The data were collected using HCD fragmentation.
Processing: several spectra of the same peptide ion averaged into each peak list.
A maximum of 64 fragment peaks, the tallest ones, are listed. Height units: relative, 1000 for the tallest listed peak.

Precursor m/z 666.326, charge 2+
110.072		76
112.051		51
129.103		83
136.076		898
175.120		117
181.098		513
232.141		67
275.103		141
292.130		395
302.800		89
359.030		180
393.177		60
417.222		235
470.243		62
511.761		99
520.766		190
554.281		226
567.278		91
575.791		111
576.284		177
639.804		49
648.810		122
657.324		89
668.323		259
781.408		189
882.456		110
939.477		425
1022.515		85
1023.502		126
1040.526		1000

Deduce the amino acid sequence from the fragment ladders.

Precursor m/z 666.326, charge 2+, neutral mass 1330.637 Da.

y series, read from the C-terminus, beginning at water plus a proton (19.018):
y1 175.120: +156.102 = R
y2 232.141: +57.021 = G
y4 417.222: +185.081 = a gap consistent with A + N, or G + Q
y5 554.281: +137.059 = H
y6 668.323: +114.042 = N
y7 781.408: +113.085 = L/I
y8 882.456: +101.048 = T
y9 939.477: +57.021 = G
y10 1040.526: +101.049 = T
Going from the last y ion to the whole peptide (MH+): 291.12 = a gap consistent with Q + Y

b ladder, starting at 1.007 for a proton, read from the N-terminus:
b2 292.130: +291.123 = a gap consistent with Q + Y
b3 393.177: +101.047 = T

The steps fix [291.123]TGTLNH[185.081]GR, where a mass stands for residues that they leave open. L = Leu or Ile.

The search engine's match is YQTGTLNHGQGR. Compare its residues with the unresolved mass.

YQ weighs 291.122, for the gap of 291.123.
GQ weighs 185.080, for the gap of 185.081.
Peptide mass: 1330.638 Da (calculated).

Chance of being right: 0.99
Assigned peaks: 1040.53 [y10] | 136.08 [imm. Y] | 939.48 [y9] | 292.13 [b2] | 668.32 [y6] | 417.22 [y4] | 554.28 [y5] | 520.77 [y10 2+] | 781.41 [y7] | 576.28 [y11-NH3 2+] | 275.10 [b2-NH3] | 1023.50 [y10-NH3] | 175.12 [y1] | 575.79 [y11-H2O 2+] | 882.46 [y8] | 511.76 [y10-H2O 2+] | 657.32 [precursor-H2O 2+] | 1022.52 [y10-H2O] | 110.07 [imm. H] | 232.14 [y2] | 470.24 [y9 2+] | 393.18 [b3]